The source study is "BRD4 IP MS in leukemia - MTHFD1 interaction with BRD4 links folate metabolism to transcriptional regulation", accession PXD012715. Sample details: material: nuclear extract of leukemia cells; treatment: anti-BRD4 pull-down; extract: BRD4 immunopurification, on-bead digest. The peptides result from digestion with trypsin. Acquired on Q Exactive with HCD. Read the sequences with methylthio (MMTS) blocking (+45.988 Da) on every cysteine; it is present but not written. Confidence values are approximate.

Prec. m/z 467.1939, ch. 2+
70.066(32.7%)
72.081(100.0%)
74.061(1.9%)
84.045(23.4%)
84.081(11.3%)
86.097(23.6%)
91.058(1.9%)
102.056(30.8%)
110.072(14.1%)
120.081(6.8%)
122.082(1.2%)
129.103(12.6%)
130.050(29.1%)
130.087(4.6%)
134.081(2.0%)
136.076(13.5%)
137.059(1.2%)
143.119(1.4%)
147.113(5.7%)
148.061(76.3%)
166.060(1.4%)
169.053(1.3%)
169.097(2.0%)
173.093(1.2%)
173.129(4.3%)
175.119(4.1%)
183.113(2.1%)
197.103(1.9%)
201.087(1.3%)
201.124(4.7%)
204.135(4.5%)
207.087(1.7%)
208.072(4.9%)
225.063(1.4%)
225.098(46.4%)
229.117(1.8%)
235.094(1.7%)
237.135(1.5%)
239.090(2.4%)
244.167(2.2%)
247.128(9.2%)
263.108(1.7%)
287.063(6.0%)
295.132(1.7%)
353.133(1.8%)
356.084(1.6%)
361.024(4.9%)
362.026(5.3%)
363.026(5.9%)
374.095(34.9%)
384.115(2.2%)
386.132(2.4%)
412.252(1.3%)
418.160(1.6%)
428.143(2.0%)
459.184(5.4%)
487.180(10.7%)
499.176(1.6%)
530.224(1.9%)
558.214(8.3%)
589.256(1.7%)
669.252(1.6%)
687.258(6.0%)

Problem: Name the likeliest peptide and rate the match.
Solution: SHCIAEVE (prob. 99%)

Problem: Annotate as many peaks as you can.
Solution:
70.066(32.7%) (?)
72.081(100.0%) (immonium V)
74.061(1.9%) (?)
84.045(23.4%) (immonium E-18)
84.081(11.3%) (?)
86.097(23.6%) (immonium L/I)
91.058(1.9%) (?)
102.056(30.8%) (immonium E)
110.072(14.1%) (immonium H)
120.081(6.8%) (?)
122.082(1.2%) (?)
129.103(12.6%) (?)
130.050(29.1%) (y1-18)
130.087(4.6%) (?)
134.081(2.0%) (?)
136.076(13.5%) (?)
137.059(1.2%) (?)
143.119(1.4%) (?)
147.113(5.7%) (?)
148.061(76.3%) (y1)
166.060(1.4%) (?)
169.053(1.3%) (?)
169.097(2.0%) (?)
173.093(1.2%) (internal-AE-28)
173.129(4.3%) (?)
175.119(4.1%) (?)
183.113(2.1%) (?)
197.103(1.9%) (a2)
201.087(1.3%) (internal-AE)
201.124(4.7%) (?)
204.135(4.5%) (?)
207.087(1.7%) (b2-18)
208.072(4.9%) (?)
225.063(1.4%) (?)
225.098(46.4%) (b2)
229.117(1.8%) (y2-18)
235.094(1.7%) (?)
237.135(1.5%) (?)
239.090(2.4%) (?)
244.167(2.2%) (?)
247.128(9.2%) (y2)
263.108(1.7%) (?)
287.063(6.0%) (internal-HC)
295.132(1.7%) (?)
353.133(1.8%) (?)
356.084(1.6%) (b3-18)
361.024(4.9%) (?)
362.026(5.3%) (?)
363.026(5.9%) (?)
374.095(34.9%) (b3)
384.115(2.2%) (?)
386.132(2.4%) (?)
412.252(1.3%) (?)
418.160(1.6%) (?)
428.143(2.0%) (?)
459.184(5.4%) (a4)
487.180(10.7%) (b4)
499.176(1.6%) (?)
530.224(1.9%) (a5)
558.214(8.3%) (b5)
589.256(1.7%) (?)
669.252(1.6%) (b6-18)
687.258(6.0%) (b6)

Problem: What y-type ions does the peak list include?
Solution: y1 and y2.

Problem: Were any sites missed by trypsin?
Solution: None present.

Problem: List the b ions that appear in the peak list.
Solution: b2, b3, b4, b5 and b6.